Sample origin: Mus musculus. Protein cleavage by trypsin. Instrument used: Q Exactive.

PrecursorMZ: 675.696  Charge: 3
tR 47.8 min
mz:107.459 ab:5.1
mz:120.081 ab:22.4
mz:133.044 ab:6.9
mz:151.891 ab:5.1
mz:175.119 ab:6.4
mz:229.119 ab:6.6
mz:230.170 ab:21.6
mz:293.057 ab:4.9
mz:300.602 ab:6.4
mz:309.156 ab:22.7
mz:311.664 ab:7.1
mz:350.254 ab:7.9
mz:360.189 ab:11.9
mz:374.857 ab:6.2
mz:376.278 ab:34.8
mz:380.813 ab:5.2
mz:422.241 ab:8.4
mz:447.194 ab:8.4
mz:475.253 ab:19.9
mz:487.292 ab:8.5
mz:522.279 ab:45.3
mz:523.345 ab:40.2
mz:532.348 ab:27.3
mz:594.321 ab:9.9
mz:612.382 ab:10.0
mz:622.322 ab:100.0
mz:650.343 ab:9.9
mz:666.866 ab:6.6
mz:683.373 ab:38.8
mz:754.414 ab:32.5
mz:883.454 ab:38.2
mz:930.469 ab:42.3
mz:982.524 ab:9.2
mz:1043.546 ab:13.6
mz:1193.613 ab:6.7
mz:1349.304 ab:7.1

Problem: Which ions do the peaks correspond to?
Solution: {"immonium F": 120.081, "immonium C(cam)": 133.044, "internal-VE": 229.119, "intact tag": 230.170, "internal-PPN": 309.156, "y1": 376.278, "internal-PPNL": 422.241, "b2": 475.253, "y2": 523.345, "a3": 594.321, "b3": 622.322, "y3": 683.373, "y4": 754.414, "y5": 883.454, "b6": 930.469, "y6": 982.524, "b7": 1043.546}

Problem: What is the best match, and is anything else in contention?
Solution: {"(+229.16)-NMFPPNLVEAC(+57.02)FK(+229.16)": 0.99}

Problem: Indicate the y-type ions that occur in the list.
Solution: y1, y2, y3, y4, y5 and y6.

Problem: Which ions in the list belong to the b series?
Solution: b2, b3, b6 and b7.

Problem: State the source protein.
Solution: Excitatory amino acid transporter 4 (Slc1a6, O35544), residues 181 to 193 (not unique: other genes encoding it, 1).